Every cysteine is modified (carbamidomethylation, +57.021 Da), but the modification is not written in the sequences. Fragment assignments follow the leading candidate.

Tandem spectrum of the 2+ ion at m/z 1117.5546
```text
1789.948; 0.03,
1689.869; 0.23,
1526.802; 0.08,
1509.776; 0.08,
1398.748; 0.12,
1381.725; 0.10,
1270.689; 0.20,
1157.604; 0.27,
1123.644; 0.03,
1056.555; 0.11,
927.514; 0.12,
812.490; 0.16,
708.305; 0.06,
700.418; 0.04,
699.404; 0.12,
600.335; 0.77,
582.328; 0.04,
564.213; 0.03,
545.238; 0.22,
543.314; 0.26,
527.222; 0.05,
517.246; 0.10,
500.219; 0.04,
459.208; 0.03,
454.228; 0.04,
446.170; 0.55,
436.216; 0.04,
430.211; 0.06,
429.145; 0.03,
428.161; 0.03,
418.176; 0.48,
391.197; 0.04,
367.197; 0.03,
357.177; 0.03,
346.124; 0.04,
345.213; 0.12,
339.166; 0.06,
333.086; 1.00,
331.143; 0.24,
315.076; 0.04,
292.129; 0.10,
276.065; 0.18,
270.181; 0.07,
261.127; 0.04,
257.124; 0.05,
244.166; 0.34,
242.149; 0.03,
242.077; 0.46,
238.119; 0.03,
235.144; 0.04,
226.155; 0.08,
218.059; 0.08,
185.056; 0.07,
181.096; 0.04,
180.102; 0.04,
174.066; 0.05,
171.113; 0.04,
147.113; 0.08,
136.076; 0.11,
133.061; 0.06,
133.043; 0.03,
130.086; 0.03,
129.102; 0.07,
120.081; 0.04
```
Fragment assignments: 129.102 = y(1)-H2O; 130.086 = y(1)-NH3; 133.043 = Imm-C(cam); 136.076 = Imm-Y; 147.113 = y(1); 171.113 = GL internal; 218.059 = CG internal; 226.155 = y(2)-H2O; 242.149 = QL internal; 244.166 = y(2); 257.124 = QQ internal; 270.181 = GLV internal; 276.065 = b(2); 292.129 = YQ internal; 315.076 = b(3)-H2O; 331.143 = CGL internal; 333.086 = b(3); 345.213 = y(3); 346.124 = TED internal; 357.177 = GPTT internal; 391.197 = VYQ internal; 418.176 = a(4); 428.161 = b(4)-H2O; 430.211 = CGLV internal; 446.170 = b(4); 459.208 = LTED internal; 517.246 = a(5); 543.314 = y(5); 545.238 = b(5); 582.328 = y(6)-H2O; 600.335 = y(6); 699.404 = y(7); 708.305 = b(6); 812.490 = y(8); 927.514 = y(9); 1056.555 = y(10); 1157.604 = y(11); 1270.689 = y(12); 1381.725 = y(13)-NH3; 1398.748 = y(13); 1509.776 = y(14)-NH3; 1526.802 = y(14); 1689.869 = y(15)
Peptide candidates:
1) DCGLVYQQLTEDLVGPTTPK (99%)
PTMs: only the fixed ones; Chemical formula: C97H156N24O34S; Precursor mass error: +0.4 ppm; Matched intensity: 84%; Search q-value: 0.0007; Precursor neutral mass: 2233.095 Da; Stretches of unproven order: D1-C2, P16-T17

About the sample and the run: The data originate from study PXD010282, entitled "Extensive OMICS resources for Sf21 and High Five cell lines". The study covers Spodoptera frugiperda and Trichoplusia ni. Recorded for this sample: strain: Sf21; material: cells; extract: tryptic peptides, high pH reversed-phase prefractionated; method: MaxQuant Andromeda peak list, HCD FTMS. The proteins underwent trypsin digestion. Fragments with a clear isotope pattern were recalculated as singly charged ions.